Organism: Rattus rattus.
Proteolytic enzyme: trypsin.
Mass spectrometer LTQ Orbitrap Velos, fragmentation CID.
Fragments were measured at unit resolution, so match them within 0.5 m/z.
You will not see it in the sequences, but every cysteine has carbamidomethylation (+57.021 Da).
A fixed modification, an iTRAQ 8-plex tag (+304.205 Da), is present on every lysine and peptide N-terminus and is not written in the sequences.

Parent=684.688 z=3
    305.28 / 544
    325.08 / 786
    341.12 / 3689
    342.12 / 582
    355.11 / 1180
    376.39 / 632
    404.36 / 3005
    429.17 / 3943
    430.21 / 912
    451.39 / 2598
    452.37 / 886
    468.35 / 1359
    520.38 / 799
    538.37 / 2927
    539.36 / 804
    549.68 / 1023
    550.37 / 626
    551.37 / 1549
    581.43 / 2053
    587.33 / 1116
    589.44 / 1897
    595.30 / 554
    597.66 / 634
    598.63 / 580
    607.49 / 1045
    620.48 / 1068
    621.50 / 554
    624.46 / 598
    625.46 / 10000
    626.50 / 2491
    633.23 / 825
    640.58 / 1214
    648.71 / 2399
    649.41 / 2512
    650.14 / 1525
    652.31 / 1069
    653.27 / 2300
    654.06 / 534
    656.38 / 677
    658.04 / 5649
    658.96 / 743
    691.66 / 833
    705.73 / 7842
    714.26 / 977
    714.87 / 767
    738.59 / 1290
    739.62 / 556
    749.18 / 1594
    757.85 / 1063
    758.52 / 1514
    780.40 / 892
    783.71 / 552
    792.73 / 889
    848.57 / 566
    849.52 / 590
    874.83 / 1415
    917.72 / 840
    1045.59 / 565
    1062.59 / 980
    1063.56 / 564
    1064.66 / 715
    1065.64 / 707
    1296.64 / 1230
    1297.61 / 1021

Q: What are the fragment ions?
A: y1 +K at 451.39, y2 +S at 538.37, y3 +S at 625.46, y4 +I at 738.59, y9(2+) at 656.38, b1 +Y at 468.35, b2 +I at 581.43, b6(2+) at 549.68, b8(2+) +DT at 658.04, b9(2+) +I at 714.26, b10(2+) +S at 757.85, y2-18 at 520.38, y7-18 at 1064.66, b8-18 at 1296.64, b9-18(2+) at 705.73, b7(2+) or y3-18 at 607.49, y1 13C at 452.37, y2 13C at 539.36, y3 13C at 626.50, y4 13C at 739.62, b8-18 13C at 1297.61

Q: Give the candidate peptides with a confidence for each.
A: YICDNQDTISSK
Probability correct: 98%
Other candidates: n/a

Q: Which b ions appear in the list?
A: b1, b2, b6, b8, b9 and b10.

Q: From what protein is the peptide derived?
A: Albumin (ALB, P02769, Bos taurus), residues 286 to 297.

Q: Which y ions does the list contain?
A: y1, y2, y3, y4 and y9.

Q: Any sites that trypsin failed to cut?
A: None were missed.